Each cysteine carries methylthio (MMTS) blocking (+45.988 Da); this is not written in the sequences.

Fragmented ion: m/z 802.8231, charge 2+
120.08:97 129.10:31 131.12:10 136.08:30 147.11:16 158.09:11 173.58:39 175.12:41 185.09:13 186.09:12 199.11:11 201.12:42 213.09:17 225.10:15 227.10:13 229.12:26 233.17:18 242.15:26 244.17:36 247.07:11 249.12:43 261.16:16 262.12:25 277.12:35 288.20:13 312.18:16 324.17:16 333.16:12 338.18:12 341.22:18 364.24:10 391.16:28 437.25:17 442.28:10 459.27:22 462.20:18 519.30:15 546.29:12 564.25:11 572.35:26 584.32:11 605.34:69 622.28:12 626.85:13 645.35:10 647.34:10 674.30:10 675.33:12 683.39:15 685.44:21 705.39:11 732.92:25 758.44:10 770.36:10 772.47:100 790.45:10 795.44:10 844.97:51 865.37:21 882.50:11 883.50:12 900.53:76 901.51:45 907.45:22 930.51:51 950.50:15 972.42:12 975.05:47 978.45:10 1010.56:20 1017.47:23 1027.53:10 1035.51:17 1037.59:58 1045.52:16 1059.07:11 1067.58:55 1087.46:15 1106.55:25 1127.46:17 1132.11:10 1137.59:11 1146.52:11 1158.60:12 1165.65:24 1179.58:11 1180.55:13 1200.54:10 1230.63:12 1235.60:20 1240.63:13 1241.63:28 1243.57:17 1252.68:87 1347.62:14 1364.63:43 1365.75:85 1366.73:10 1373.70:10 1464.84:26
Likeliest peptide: MDDPECYFNSLPK, probability 0.90
Molecular formula: C69H101N15O23S3 | Monoisotopic mass: 1603.6357 Da | Error: -2.5 ppm | Intensity explained: 12% | Bond coverage: 7 of 12 | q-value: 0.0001 | Protein match: Kynurenine--oxoglutarate transaminase 3 (Kyat3, Q71RI9) | Protein positions: 333-345 | Species: Mus musculus | Precursor neutral mass: 1603.632 Da | Residues the ladder does not order: M1-D2, C6-Y7, F8-L11
Marked peaks: imm(F) 120.08; y1-H2O 129.10; imm(Y) 136.08; y1 147.11; y2 244.17; b2 247.07; y10(2+) 622.28; y6 705.39; y8 1017.47; y9 1146.52; y10 1243.57

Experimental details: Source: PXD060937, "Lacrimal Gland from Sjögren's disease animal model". The sample was obtained from Mus musculus. Sample conditions: material: lacrimal gland; strain: BALB/c; health: healthy control; time: 38 weeks of age; extract: urea lysate, S-Trap tryptic digest. Protease used: trypsin. The instrument in this experiment was Orbitrap Fusion ETD; ions were fragmented by HCD.